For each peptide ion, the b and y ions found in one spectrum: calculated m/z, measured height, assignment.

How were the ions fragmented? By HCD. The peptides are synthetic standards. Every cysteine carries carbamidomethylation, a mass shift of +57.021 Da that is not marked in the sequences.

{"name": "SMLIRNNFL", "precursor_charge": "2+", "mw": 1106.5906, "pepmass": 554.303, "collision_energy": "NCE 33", "ions": [[1020.57,2,"y8"],[976.50,12,"b8"],[889.53,100,"y7"],[829.43,67,"b7"],[776.44,64,"y6"],[715.39,9,"b6"],[663.36,35,"y5"],[601.35,7,"b5"],[488.76,4,"b8++"],[445.25,1,"b4"],[415.22,4,"b7++"],[393.21,1,"y3"],[332.16,18,"b3"],[279.17,12,"y2"],[219.08,57,"b2"],[132.10,15,"y1"]]}

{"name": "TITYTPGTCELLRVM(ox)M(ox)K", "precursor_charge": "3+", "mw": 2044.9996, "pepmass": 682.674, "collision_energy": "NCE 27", "ions": [[1466.72,5,"y12"],[1369.66,1,"y11"],[1211.59,1,"y9"],[1051.56,1,"y8"],[972.98,1,"y16++"],[950.45,1,"b16++"],[916.44,100,"y15++"],[865.92,22,"y14++"],[809.44,2,"y6"],[784.39,47,"y13++"],[734.37,70,"b7"],[733.86,100,"y12++"],[696.35,3,"y5"],[685.34,3,"y11++"],[656.82,2,"y10++"],[580.30,2,"b5"],[540.25,1,"y4"],[479.25,1,"b4"],[441.18,1,"y3"],[316.19,10,"b3"],[294.15,2,"y2"],[215.14,38,"b2"],[147.11,3,"y1"]]}

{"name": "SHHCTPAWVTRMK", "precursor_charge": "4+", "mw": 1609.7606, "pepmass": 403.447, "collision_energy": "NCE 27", "ions": [[891.49,29,"y7"],[820.45,50,"y6"],[791.33,18,"b7"],[634.37,54,"y5"],[623.24,13,"b5"],[545.30,10,"y9++"],[535.30,87,"y4"],[522.19,12,"b4"],[494.77,100,"y8++"],[489.21,4,"b8++"],[446.25,21,"y7++"],[434.25,9,"y3"],[410.73,22,"y6++"],[396.17,25,"b7++"],[362.16,29,"b3"],[330.18,30,"y8+++"],[317.69,7,"y5++"],[312.12,24,"b5++"],[261.60,14,"b4++"],[225.10,25,"b2"],[181.58,12,"b3++"],[147.11,20,"y1"]]}

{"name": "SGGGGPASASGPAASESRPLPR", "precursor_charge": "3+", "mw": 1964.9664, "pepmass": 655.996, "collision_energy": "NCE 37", "ions": [[911.46,7,"y20++"],[882.95,6,"y19++"],[854.44,9,"y18++"],[825.93,34,"y17++"],[777.41,44,"y16++"],[741.89,100,"y15++"],[725.44,5,"y6"],[698.37,64,"y14++"],[662.85,67,"y13++"],[619.34,43,"y12++"],[590.83,20,"y11++"],[506.78,4,"y9++"],[482.31,12,"y4"],[471.26,3,"y8++"],[363.22,7,"y6++"],[316.13,4,"b5"],[272.17,6,"y2"],[259.10,3,"b4"],[202.08,3,"b3"],[175.12,10,"y1"],[145.06,7,"b2"]]}

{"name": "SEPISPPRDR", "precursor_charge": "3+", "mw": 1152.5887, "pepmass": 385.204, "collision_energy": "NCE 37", "ions": [[840.47,4,"y7"],[727.38,17,"y6"],[640.35,13,"y5"],[543.30,11,"y4"],[469.26,31,"y8++"],[446.25,1,"y3"],[420.74,52,"y7++"],[364.20,100,"y6++"],[320.68,72,"y5++"],[290.15,10,"y2"],[272.15,7,"y4++"],[217.08,26,"b2"],[175.12,69,"y1"]]}

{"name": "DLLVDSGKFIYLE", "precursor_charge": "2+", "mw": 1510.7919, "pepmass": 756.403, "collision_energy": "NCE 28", "ions": [[1364.75,3,"b12"],[1283.69,4,"y11"],[1251.66,31,"b11"],[1170.60,31,"y10"],[1088.60,46,"b10"],[1071.54,50,"y9"],[975.51,25,"b9"],[956.51,14,"y8"],[869.48,9,"y7"],[828.45,5,"b8"],[700.35,3,"b7"],[684.36,2,"y5"],[643.33,4,"b6"],[626.33,3,"b11++"],[556.30,4,"b5"],[544.80,3,"b10++"],[537.29,3,"y4"],[488.26,3,"b9++"],[441.27,18,"b4"],[424.21,16,"y3"],[342.20,100,"b3"],[261.14,64,"y2"],[229.12,99,"b2"],[148.06,28,"y1"]]}

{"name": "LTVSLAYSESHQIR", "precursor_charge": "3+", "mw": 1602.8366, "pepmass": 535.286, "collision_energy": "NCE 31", "ions": [[1090.53,46,"y9"],[1019.49,73,"y8"],[856.43,96,"y7"],[769.40,41,"y6"],[745.88,38,"y13++"],[695.36,69,"y12++"],[645.83,100,"y11++"],[640.35,37,"y5"],[602.31,44,"y10++"],[545.77,66,"y9++"],[510.25,59,"y8++"],[428.72,10,"y7++"],[416.26,10,"y3"],[215.14,67,"b2"],[175.12,40,"y1"]]}

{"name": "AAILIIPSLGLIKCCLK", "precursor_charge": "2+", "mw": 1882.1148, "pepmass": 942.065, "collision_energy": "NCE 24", "ions": [[1514.88,6,"y13"],[1401.80,21,"y12"],[1288.71,100,"y11"],[1191.66,4,"y10"],[991.54,7,"y8"],[934.52,3,"y7"],[892.59,2,"b9"],[814.49,6,"y14++"],[757.94,7,"y13++"],[708.35,3,"y5"],[701.40,11,"y12++"],[644.86,13,"y11++"],[595.42,29,"b6"],[580.26,4,"y4"],[482.33,71,"b5"],[369.25,37,"b4"],[256.17,13,"b3"],[147.11,3,"y1"]]}